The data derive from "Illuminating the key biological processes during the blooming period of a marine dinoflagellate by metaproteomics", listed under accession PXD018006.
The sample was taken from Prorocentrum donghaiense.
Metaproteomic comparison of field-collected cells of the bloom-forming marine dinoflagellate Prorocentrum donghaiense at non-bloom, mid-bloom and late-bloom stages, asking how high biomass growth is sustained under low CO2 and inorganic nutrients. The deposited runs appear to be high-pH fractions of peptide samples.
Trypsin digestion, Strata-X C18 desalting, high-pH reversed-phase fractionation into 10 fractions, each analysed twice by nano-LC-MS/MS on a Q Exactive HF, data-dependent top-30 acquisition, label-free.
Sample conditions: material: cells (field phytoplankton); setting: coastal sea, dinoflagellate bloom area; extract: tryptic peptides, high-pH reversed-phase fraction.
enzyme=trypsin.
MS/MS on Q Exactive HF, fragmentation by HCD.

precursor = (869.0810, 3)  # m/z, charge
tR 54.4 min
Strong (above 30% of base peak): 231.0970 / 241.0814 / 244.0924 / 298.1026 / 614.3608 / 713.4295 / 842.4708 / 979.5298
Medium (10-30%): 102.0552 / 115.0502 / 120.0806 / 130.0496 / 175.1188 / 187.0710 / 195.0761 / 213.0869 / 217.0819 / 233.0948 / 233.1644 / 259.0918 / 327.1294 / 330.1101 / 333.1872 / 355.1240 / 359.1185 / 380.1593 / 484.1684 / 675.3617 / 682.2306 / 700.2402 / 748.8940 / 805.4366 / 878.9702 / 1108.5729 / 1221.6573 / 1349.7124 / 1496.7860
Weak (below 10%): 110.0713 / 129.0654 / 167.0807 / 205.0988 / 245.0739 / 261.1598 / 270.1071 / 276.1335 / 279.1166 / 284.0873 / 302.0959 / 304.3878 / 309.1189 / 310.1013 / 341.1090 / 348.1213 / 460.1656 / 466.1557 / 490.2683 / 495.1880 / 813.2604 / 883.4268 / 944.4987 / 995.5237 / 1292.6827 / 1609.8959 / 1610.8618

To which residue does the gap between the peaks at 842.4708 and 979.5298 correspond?
The distance between the peaks is 137.0590, which fits the residue mass of histidine (H), 137.0589.

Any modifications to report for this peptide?
No, none to report.

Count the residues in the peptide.
A total of 24 residues.

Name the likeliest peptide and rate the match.
EEGGEDTMFIFGALEHEVPAISAR
Estimated confidence: 99%

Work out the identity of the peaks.
175.1188 [y1], 333.1872 [y3], 614.3608 [y6], 713.4295 [y7], 842.4708 [y8], 979.5298 [y9], 490.2683 [y9^2], 1108.5729 [y10], 1221.6573 [y11], 1292.6827 [y12], 1349.7124 [y13], 675.3617 [y13^2], 1496.7860 [y14], 748.8940 [y14^2], 805.4366 [y15^2], 878.9702 [y16^2], 944.4987 [y17^2], 259.0918 [b2], 241.0814 [b2-H2O], 298.1026 [b3-H2O], 355.1240 [b4-H2O], 484.1684 [b5-H2O], 700.2402 [b7-H2O], 102.0552 [a1], 231.0970 [a2], 115.0502 [int. GG], 129.0654 [int. GA], 187.0710 [int. EG], 205.0988 [int. FG], 217.0819 [int. DT], 233.0948 [int. TM], 233.1644 [int. FI-CO], 244.0924 [int. EGG], 245.0739 [int. ED], 261.1598 [int. FI], 276.1335 [int. FGA], 279.1166 [int. MF], 284.0873 [int. GED-H2O], 302.0959 [int. GED], 330.1101 [int. DTM-H2O], 348.1213 [int. DTM], 359.1185 [int. GGED], 495.1880 [int. DTMF], 110.0713 [imm. H], 120.0806 [imm. F]

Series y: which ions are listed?
y1, y3, y6, y7, y8, y9, y10, y11, y12, y13, y14, y15, y16 and y17.

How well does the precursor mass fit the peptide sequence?
The mass error is +1.7 ppm, as the calculated m/z is 869.0795.

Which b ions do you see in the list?
b2.

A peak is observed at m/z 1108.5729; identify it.
For m/z 1108.5729, the assignment is y10: the last 10 residues (EHEVPAISAR), charge 1+.